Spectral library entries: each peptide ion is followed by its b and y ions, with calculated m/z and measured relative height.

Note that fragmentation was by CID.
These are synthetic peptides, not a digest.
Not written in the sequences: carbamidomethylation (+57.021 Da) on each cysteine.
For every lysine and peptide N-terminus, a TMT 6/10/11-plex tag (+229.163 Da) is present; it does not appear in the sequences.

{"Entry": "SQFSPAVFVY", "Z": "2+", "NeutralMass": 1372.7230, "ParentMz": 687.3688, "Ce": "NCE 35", "mzs": [281.15,428.22,592.33,695.38,847.45,946.52,1093.59], "intensities": [143,286,143,143,71,1000,500], "assignment": ["y2","y3","b3","y6","b6","b7","b8"]}

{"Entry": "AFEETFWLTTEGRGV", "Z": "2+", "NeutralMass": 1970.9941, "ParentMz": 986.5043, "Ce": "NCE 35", "mzs": [301.21,388.23,448.28,517.27,577.32,583.30,618.32,698.35,706.36,719.37,807.41,832.45,836.40,899.45,927.96,954.48,1018.53,1140.56,1165.60,1253.64,1266.65,1354.69,1395.69,1524.73,1584.78,1671.80,1797.90], "intensities": [154,154,115,38,269,19,135,115,385,289,327,250,38,385,423,1000,365,385,192,327,327,96,327,173,58,250,38], "assignment": ["b1","y4","b2","y5","b3","y10^2","y6","y12^2","b4","y7","b5","y8","y14^2","b13^2","b14^2","b6","y9","b7","y10","b8","y11","b9","y12","y13","b11","y14","b13"]}

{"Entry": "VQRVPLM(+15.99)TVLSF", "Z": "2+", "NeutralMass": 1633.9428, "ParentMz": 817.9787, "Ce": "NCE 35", "mzs": [253.12,329.24,366.20,457.30,465.27,535.32,566.32,585.85,589.83,613.40,635.38,653.86,691.92,712.47,713.35,735.44,922.60,923.49,1022.56,1069.64,1170.69,1178.66,1269.76,1306.72,1382.84], "intensities": [10,40,20,30,10,40,20,200,100,160,630,50,1000,230,80,620,60,70,20,40,30,30,80,30,30], "assignment": ["y2","b1","y3","b2","y4","b7^2","y5","b8^2","y10^2","b3","b9^2","y11^2","b10^2","b4","y6","b11^2","b6","y8","y9","b7","b8","y10","b9","y11","b10"]}

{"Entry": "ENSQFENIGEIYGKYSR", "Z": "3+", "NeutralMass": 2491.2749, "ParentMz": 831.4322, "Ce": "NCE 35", "mzs": [359.21,391.74,420.25,425.21,473.26,501.78,558.32,560.29,622.85,651.36,688.35,707.90,764.92,782.47,835.41,839.49,902.98,964.46,967.00,1002.56,1010.52,1034.54,1067.54,1078.50,1115.64,1159.59,1191.58,1244.68,1248.61,1301.71,1377.65,1414.79,1490.73,1528.83,1653.80,1657.87,1804.94], "intensities": [194,97,111,83,306,222,708,194,83,458,861,208,1000,83,264,333,306,569,139,667,347,222,681,611,347,583,250,111,97,625,306,69,83,83,42,28,28], "assignment": ["b1","y4^2","y5^2","y3","b2","y6^2","y7^2","b3","y8^2","y9^2","b4","y10^2","y11^2","y4","b5","y5","y13^2","b6","y14^2","y6","y15^2","b14^2","y16^2","b7","y7","b16^2","b8","y8","b9","y9","b10","y10","b11","y11","b12","y12","y13"]}

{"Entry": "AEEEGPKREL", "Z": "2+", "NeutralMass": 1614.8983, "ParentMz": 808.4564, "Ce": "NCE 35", "mzs": [301.21,417.25,430.25,436.28,464.79,529.31,559.29,593.84,600.34,658.36,678.39,688.34,742.91,745.36,774.50,871.56,928.58,1057.62,1186.66,1199.67,1315.71], "intensities": [50,30,250,10,200,150,350,330,70,140,450,900,890,110,40,100,1000,260,190,40,70], "assignment": ["b1","y3","b2","y5^2","y6^2","y7^2","b3","y8^2","b7^2","y9^2","b8^2","b4","b9^2","b5","y4","y5","y6","y7","y8","b7","y9"]}

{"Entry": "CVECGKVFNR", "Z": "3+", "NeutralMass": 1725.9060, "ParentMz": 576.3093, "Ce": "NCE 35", "mzs": [175.12,289.16,390.20,436.23,446.78,475.29,489.27,535.30,555.31,596.81,618.31,619.83,646.35,669.36,719.88,776.90,778.34,835.36,949.58,1109.61], "intensities": [60,30,150,90,40,120,160,90,960,510,360,200,600,170,420,1000,310,20,20,10], "assignment": ["y1","y2","b1","y3","y5^2","y6^2","b2","y4","y7^2","b6^2","b3","y8^2","b7^2","y9^2","b8^2","b9^2","b4","b5","y6","y7"]}

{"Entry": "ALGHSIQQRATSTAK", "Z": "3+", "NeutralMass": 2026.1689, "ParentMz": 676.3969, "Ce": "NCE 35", "mzs": [301.21,304.69,348.21,376.28,404.75,414.29,447.31,468.78,471.31,482.29,532.81,546.32,548.36,608.37,610.86,635.39,646.38,695.40,696.90,710.41,736.44,740.42,778.94,790.94,807.48,808.49,826.46,863.99,936.55,1064.60], "intensities": [70,10,30,70,10,60,50,30,60,30,20,30,50,50,110,120,90,60,20,90,70,20,100,40,330,140,80,250,1000,20], "assignment": ["b1","b4^2","b5^2","y1","b6^2","b2","y2","b7^2","b3","y7^2","b8^2","y8^2","y3","b4","b9^2","y4","b10^2","b5","b11^2","y11^2","y5","b12^2","y12^2","b13^2","y6","b6","b14^2","y14^2","b7","b8"]}

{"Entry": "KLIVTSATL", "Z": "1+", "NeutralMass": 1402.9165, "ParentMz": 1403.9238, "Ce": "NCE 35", "mzs": [587.43,700.51,813.60,912.66,1013.71,1100.74,1171.78,1272.83], "intensities": [530,590,960,1000,540,440,720,780], "assignment": ["b1","b2","b3","b4","b5","b6","b7","b8"]}

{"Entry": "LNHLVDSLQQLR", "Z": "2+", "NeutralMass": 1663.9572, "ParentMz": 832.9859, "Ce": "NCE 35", "mzs": [288.20,343.25,416.26,430.24,457.30,461.27,504.79,544.32,561.33,594.36,604.84,625.36,657.40,661.86,689.39,707.44,744.44,745.93,806.51,859.46,921.54,958.53,1008.57,1071.62,1121.65,1208.67,1249.71,1322.72,1377.77,1490.85], "intensities": [10,90,20,20,120,20,30,50,20,150,20,90,50,30,90,190,1000,270,140,150,720,220,30,140,30,140,50,170,40,70], "assignment": ["y2","b1","y3","y7^2","b2","b6^2","b7^2","y4","b8^2","b3","y10^2","b9^2","y5","y11^2","b10^2","b4","y6","b11^2","b5","y7","b6","y8","b7","y9","b8","y10","b9","y11","b10","b11"]}

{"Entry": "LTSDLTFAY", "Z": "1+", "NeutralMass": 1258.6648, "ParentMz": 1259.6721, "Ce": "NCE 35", "mzs": [444.30,531.33,646.36,759.45,816.38,860.49,1007.56,1078.60], "intensities": [40,40,700,310,130,500,590,1000], "assignment": ["b2","b3","b4","b5","y7","b6","b7","b8"]}

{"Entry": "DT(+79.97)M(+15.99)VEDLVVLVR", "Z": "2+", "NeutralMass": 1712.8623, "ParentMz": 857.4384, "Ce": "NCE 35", "mzs": [345.20,349.75,387.27,471.78,486.34,526.21,585.41,594.84,673.25,685.34,698.49,772.32,813.52,901.36,942.56,1016.38,1041.63,1129.47,1188.67,1228.54,1327.61,1369.68,1440.69,1539.76], "intensities": [140,80,50,20,70,170,60,10,80,40,400,1000,280,70,160,200,100,60,320,40,70,70,30,40], "assignment": ["b1","y6^2","y3","y8^2","y4","b2","y5","y10^2","b3","y11^2","y6","b4","y7","b5","y8","b6","y9","b7","y10","b8","b9","y11","b10","b11"]}

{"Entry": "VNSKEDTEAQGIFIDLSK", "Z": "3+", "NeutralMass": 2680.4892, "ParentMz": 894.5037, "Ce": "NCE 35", "mzs": [329.24,346.21,376.28,443.28,444.29,463.31,476.29,508.81,530.31,561.34,566.32,576.39,616.85,625.37,681.37,691.42,716.89,725.41,775.93,780.92,804.50,809.43,833.45,865.97,887.57,939.50,951.57,996.05,1016.61,1053.56,1064.66,1076.60,1110.10,1120.11,1121.68,1131.64,1153.62,1177.14,1232.69,1249.74,1320.77,1361.73,1432.77,1550.86,1560.83], "intensities": [42,14,222,14,56,167,14,83,28,28,792,417,167,42,333,417,278,69,69,611,319,931,83,681,14,583,597,333,56,653,83,56,153,28,194,139,139,125,125,1000,69,56,28,111,14], "assignment": ["b1","y4^2","y1","b2","b4^2","y2","y6^2","b5^2","b3","y8^2","b6^2","y3","b7^2","y9^2","b8^2","y4","b9^2","y11^2","y12^2","b10^2","y5","b11^2","y13^2","b12^2","b4","b13^2","y6","b14^2","b5","b15^2","y7","y15^2","b16^2","y16^2","y8","b6","b17^2","y17^2","b7","y9","y10","b8","b9","y12","b10"]}

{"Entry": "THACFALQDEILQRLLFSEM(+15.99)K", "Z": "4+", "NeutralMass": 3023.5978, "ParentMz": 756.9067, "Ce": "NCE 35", "mzs": [326.68,350.18,370.20,376.28,423.71,443.73,459.23,468.28,500.27,515.77,523.31,539.31,579.80,584.67,634.87,637.31,638.33,652.35,665.70,676.03,699.34,701.83,703.39,713.72,727.07,739.39,762.75,791.76,811.98,814.92,829.44,846.41,853.12,876.50,878.95,883.78,886.45,898.80,917.45,934.01,957.00,998.04,999.54,1013.54,1030.53,1054.58,1070.08,1090.10,1143.62,1163.64,1187.13,1251.65], "intensities": [20,30,100,140,50,150,200,20,40,50,230,20,90,10,50,70,1000,90,30,510,120,560,50,450,30,180,60,60,50,100,50,10,10,70,60,20,200,10,30,130,100,100,50,230,30,50,620,20,300,30,30,20], "assignment": ["y3^2","b4^2","y4^2","y1","b5^2","y5^2","b6^2","b2","y6^2","b7^2","y2","b3","b8^2","y12^3","y8^2","b9^2","b14^3","y3","y14^3","b15^3","b4","b10^2","y15^3","b16^3","y16^3","y4","b17^3","b18^3","y11^2","b12^2","y18^3","b5","y19^3","y12^2","b13^2","b20^3","y5","y20^3","b6","y13^2","b14^2","y14^2","y6","b15^2","b7","y15^2","b16^2","y16^2","b17^2","y17^2","b18^2","b19^2"]}

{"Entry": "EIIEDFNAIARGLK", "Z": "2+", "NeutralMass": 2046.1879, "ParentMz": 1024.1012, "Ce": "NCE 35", "mzs": [359.21,376.28,472.30,489.36,536.35,546.38,585.38,609.88,667.39,702.48,714.42,731.91,751.41,773.52,779.92,788.46,829.45,836.47,845.00,886.60,957.64,976.52,1071.68,1090.56,1161.60,1218.75,1274.68,1333.78,1345.72,1462.82,1501.82,1558.84,1575.91,1671.93,1688.99], "intensities": [230,280,290,70,30,220,190,570,130,120,260,80,20,220,60,70,1000,180,400,140,150,100,160,100,130,940,160,250,50,230,60,60,280,150,100], "assignment": ["b1","y1","b2","y2","y8^2","y3","b3","y9^2","y10^2","y4","b4","y11^2","b11^2","y5","b12^2","y12^2","b5","b13^2","y13^2","y6","y7","b6","y8","b7","b8","y9","b9","y10","b10","y11","b11","b12","y12","b13","y13"]}